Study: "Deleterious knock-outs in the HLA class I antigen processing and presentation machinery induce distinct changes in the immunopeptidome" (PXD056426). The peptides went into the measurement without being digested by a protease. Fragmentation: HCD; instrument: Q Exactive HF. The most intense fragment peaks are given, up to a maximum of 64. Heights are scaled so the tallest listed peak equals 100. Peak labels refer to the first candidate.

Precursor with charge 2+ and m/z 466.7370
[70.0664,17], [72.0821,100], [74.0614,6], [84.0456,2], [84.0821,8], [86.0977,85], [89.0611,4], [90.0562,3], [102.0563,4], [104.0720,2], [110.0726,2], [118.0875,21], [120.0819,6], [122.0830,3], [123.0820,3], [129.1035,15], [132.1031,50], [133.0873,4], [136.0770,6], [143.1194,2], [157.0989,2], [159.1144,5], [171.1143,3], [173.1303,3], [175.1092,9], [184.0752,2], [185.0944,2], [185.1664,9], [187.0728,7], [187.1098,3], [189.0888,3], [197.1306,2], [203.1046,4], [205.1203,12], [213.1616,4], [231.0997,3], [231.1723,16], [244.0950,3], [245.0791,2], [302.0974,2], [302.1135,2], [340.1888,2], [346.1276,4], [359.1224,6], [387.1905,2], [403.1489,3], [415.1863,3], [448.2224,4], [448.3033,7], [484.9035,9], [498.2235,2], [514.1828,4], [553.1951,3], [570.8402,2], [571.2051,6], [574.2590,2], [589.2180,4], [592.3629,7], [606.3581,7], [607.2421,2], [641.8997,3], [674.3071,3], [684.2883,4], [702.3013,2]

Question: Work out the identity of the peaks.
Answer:
mz,ion
72.08,imm(V)
74.06,a1
84.05,imm(E-H2O)
86.10,imm(L/I)
102.06,imm(E)
132.10,y1
143.12,GI-CO internal
171.11,GI internal
187.07,GE internal
203.10,a2
213.16,y2-H2O
231.10,b2
231.17,y2
244.10,GEG internal
245.08,ED internal
302.10,EDG internal
346.13,b3
359.12,DGEG internal
403.15,b4
514.18,b5-H2O
571.21,b6-H2O
589.22,b6
674.31,a7
684.29,b7-H2O
702.30,b7

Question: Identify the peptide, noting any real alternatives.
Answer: TEDGEGIVI (confidence 0.99)

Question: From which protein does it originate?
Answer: Forkhead box protein K2 (FOXK2, Q01167), residues 634 to 642.

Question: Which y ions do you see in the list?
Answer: y1 and y2.